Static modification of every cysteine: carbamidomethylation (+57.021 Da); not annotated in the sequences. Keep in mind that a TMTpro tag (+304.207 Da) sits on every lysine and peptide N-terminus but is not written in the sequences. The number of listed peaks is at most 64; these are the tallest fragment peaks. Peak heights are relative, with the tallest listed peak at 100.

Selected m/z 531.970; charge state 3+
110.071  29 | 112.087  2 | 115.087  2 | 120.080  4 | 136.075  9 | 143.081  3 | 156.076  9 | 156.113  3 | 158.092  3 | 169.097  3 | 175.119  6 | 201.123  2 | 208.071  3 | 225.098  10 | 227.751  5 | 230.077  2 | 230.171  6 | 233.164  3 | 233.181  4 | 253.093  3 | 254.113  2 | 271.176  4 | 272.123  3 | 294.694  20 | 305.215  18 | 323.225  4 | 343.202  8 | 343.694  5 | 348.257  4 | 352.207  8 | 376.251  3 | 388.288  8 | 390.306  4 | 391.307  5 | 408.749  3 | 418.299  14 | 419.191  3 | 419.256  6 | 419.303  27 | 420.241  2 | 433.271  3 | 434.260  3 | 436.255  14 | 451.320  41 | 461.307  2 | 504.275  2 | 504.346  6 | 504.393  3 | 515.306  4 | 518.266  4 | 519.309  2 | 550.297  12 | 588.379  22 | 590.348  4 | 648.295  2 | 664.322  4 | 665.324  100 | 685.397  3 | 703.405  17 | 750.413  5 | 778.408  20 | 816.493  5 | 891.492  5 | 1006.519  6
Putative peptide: MNDILN[+0.9840]HK, 99%
PTMs: deamidation on N6 | Elemental formula: C57[13C]14H118N14[15N]4O20S | Monoisotopic mass: 1592.8842 Da | Intensity explained: 63% | Bonds covered: 7 of 7 | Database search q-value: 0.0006 | Organism: Homo sapiens | Neutral mass: 1592.888 Da
Annotation:
110.071  29 [imm. H] | 112.087  2 [none] | 115.087  2 [none] | 120.080  4 [none] | 136.075  9 [none] | 143.081  3 [none] | 156.076  9 [none] | 156.113  3 [none] | 158.092  3 [none] | 169.097  3 [none] | 175.119  6 [none] | 201.123  2 [none] | 208.071  3 [none] | 225.098  10 [internal N[+0.9840]H-CO] | 227.751  5 [none] | 230.077  2 [internal ND] | 230.171  6 [none] | 233.164  3 [none] | 233.181  4 [none] | 253.093  3 [internal N[+0.9840]H] | 254.113  2 [none] | 271.176  4 [none] | 272.123  3 [none] | 294.694  20 [y2++] | 305.215  18 [tag ion] | 323.225  4 [none] | 343.202  8 [none] | 343.694  5 [y3-NH3++] | 348.257  4 [none] | 352.207  8 [y3++] | 376.251  3 [none] | 388.288  8 [none] | 390.306  4 [none] | 391.307  5 [none] | 408.749  3 [y4++] | 418.299  14 [none] | 419.191  3 [none] | 419.256  6 [none] | 419.303  27 [none] | 420.241  2 [none] | 433.271  3 [none] | 434.260  3 [none] | 436.255  14 [b1] | 451.320  41 [y1] | 461.307  2 [none] | 504.275  2 [none] | 504.346  6 [none] | 504.393  3 [none] | 515.306  4 [none] | 518.266  4 [none] | 519.309  2 [none] | 550.297  12 [b2] | 588.379  22 [y2] | 590.348  4 [none] | 648.295  2 [b3-NH3] | 664.322  4 [none] | 665.324  100 [b3] | 685.397  3 [y3-H2O] | 703.405  17 [y3] | 750.413  5 [a4] | 778.408  20 [b4] | 816.493  5 [y4] | 891.492  5 [b5] | 1006.519  6 [b6]

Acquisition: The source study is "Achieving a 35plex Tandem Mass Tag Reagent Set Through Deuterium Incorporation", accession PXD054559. The sample comes from Homo sapiens. Sample details: material: cells. The proteins were cleaved with trypsin. Method used for fragmentation: HCD.